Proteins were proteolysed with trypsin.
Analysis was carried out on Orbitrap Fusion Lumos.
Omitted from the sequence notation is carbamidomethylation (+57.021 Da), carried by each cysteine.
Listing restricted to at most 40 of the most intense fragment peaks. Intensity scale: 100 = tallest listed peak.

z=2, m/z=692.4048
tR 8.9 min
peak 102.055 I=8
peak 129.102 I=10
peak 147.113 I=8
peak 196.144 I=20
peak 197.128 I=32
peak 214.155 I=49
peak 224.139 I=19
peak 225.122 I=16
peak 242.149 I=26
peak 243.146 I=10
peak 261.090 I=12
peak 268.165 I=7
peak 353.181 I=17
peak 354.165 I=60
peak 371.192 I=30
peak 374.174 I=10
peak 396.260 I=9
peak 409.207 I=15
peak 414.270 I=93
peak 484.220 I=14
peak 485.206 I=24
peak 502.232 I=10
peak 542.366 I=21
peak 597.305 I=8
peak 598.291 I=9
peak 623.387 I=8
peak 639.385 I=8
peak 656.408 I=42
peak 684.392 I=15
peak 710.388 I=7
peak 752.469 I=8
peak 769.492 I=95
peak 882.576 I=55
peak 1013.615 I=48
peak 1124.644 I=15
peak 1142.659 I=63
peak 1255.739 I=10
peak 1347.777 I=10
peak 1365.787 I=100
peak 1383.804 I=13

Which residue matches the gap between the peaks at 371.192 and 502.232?
The gap amounts to 131.040; the matching residue is methionine (M) at residue mass 131.040.

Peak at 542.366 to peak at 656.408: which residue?
The residue matching the gap of 114.042 is asparagine (N), residue mass 114.043.

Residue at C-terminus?
K, lysine.

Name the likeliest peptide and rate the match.
* QLEMILNKPGLK | 0.99

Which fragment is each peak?
147.113: y1+; 414.270: y4+; 542.366: y5+; 656.408: y6+; 769.492: y7+; 882.576: y8+; 1013.615: y9+; 1142.659: y10+; 1255.739: y11+; 242.149: b2+; 371.192: b3+; 502.232: b4+; 129.102: y1-H2O+; 396.260: y4-H2O+; 639.385: y6-NH3+; 752.469: y7-NH3+; 1124.644: y10-H2O+; 224.139: b2-H2O+; 225.122: b2-NH3+; 353.181: b3-H2O+; 354.165: b3-NH3+; 484.220: b4-H2O+; 485.206: b4-NH3+; 597.305: b5-H2O+; 598.291: b5-NH3+; 710.388: b6-H2O+; 214.155: a2+; 1383.804: p+; 243.146: internal NK; 261.090: internal EM; 268.165: internal PGL; 374.174: internal LEM; 102.055: imm E

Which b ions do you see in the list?
b2, b3 and b4.

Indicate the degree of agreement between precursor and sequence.
We calculate m/z 692.4051, so the error is -0.4 ppm.

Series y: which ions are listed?
y1, y4, y5, y6, y7, y8, y9, y10 and y11.

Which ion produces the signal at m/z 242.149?
m/z 242.149 is b2+: the first 2 residues (QL), charge 1+.